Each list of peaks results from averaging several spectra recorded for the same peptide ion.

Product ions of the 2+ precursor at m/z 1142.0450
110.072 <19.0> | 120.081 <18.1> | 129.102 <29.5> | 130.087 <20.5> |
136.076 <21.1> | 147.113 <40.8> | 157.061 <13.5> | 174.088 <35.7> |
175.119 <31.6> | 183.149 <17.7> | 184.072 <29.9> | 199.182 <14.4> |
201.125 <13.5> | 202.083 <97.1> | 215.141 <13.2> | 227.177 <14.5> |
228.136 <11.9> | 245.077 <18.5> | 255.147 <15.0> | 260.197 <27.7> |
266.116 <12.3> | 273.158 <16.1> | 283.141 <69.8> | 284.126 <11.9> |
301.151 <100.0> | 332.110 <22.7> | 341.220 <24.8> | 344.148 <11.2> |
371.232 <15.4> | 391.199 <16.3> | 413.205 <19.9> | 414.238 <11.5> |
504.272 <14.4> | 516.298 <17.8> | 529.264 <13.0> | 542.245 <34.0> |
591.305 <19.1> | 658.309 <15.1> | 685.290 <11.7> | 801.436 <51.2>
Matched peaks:
- 147.113: y(1) +K
- 260.197: y(2) +I
- 504.272: y(4) +DE
- 591.305: y(5) +S
- 801.436: y(7) +PL
- 202.083: b(2) +NS
- 301.151: b(3) +V
- 414.238: b(4) +I
- 529.264: b(5) +D
- 658.309: b(6) +E
- 129.102: y(1)-H2O
- 130.087: y(1)-NH3
- 371.232: y(3)-H2O
- 184.072: b(2)-H2O
- 283.141: b(3)-H2O
- 284.126: b(3)-NH3
- 174.088: a(2)
- 273.158: a(3)
- 201.125: int(LS)
- 215.141: int(TI)
- 245.077: int(DE)
- 332.110: int(SDE)
- 344.148: int(DEV)
- 413.205: int(PLSD)
- 542.245: int(PLSDE)
Candidate sequences:
1) NSVIDEVVVC(cam)DTIPLSDEIK and a potassium ion in place of a proton (+37.956 Da), position not fixed by the fragments (0.99)
Protein match: Ribose-phosphate pyrophosphokinase (prs, P0A717)
Position in protein: 263-282
Species: Escherichia coli

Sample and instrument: This one is from Escherichia coli. For these spectra the fragmentation method was HCD.